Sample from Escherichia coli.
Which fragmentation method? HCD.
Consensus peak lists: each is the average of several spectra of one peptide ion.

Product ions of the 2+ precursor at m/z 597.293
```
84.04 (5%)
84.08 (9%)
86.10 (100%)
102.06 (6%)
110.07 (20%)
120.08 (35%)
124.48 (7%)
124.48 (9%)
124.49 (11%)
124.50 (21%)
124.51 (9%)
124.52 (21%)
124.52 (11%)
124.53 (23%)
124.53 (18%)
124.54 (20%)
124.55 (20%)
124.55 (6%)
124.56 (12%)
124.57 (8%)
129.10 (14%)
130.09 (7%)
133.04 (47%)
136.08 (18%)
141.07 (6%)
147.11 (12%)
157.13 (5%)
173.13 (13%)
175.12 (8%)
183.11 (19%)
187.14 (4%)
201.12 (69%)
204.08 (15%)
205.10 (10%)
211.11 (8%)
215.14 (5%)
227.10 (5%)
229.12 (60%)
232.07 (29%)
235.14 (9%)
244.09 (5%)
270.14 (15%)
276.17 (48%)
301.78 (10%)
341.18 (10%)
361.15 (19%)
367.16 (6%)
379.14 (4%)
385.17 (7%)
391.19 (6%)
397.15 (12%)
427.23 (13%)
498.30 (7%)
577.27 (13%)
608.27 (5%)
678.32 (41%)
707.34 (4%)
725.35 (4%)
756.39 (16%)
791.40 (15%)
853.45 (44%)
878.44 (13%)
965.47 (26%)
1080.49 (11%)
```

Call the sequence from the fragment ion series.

The precursor at m/z 597.293 with charge 2+ has a neutral mass of 1192.571 Da.

Reading the y ions from the C-terminus, with water plus a proton (19.018) as the start:
y1 175.12: +156.10 = R
y2 276.17: +101.05 = T
y3 391.19: +115.02 = D
y4 577.27: +186.08 = W
y5 678.32: +101.05 = T
y6 791.40: +113.08 = L/I
y7 878.44: +87.04 = S
y8 965.47: +87.03 = S
y9 1080.49: +115.02 = D
Interval from the last y ion to the full peptide (MH+): 113.09 = L/I

Calculated mass 1192.572 Da; matched peptide LDSSLTWDTR. Caveat: nothing in these steps tells L from I.

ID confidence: 99%
Peak annotations:
86.10,imm(L/I)
175.12,y1
201.12,a2
211.11,b2-H2O
229.12,b2
276.17,y2
385.17,b4-H2O
391.19,y3
577.27,y4
678.32,y5
791.40,y6
878.44,y7
965.47,y8
1080.49,y9